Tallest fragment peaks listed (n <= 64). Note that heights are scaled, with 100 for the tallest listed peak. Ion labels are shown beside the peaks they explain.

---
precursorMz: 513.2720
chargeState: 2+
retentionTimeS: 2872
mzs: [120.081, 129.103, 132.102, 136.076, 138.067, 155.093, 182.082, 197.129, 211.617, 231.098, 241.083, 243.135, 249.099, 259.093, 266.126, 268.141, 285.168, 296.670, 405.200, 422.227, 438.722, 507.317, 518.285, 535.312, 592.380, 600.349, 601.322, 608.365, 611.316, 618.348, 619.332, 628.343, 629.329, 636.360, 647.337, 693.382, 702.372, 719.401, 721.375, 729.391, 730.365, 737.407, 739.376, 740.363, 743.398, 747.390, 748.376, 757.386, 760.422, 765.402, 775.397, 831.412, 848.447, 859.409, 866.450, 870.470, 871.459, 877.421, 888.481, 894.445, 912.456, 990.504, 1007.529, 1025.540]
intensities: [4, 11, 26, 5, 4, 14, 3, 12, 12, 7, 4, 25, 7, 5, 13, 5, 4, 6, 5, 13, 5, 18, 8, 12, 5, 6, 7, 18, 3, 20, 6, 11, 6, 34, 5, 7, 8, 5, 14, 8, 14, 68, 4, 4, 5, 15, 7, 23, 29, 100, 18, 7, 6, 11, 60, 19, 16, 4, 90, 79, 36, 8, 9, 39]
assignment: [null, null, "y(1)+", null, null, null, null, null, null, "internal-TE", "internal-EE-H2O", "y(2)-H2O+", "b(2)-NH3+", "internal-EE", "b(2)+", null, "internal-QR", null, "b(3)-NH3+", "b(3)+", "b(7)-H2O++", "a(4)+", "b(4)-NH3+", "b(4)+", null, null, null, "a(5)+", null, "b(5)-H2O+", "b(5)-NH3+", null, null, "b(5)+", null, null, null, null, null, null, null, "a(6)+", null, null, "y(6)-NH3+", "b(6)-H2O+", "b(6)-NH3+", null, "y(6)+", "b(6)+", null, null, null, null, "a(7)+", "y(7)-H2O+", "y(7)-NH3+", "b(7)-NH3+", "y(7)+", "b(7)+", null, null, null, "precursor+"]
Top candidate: HQRITEEL - near certain, 99%
Modifications: none | Formula: C43H72N14O15 | Calculated mass: 1024.5302 Da | Bond coverage: 7 of 7 | From protein: Interferon-induced GTP-binding protein Mx1 (MX1, P20591) | Measured neutral mass: 1024.529 Da | Residues whose order the peaks leave open: none

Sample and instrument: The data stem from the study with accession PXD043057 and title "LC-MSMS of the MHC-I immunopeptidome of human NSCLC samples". Sampled organism(s): Homo sapiens. Sample conditions: material: lung tumor tissue; clinical group: non-small cell lung carcinoma; extract: MHC class I immunoprecipitation (W6/32), eluted peptides. Prep note: protease digestion skipped. The instrument was orbitrap.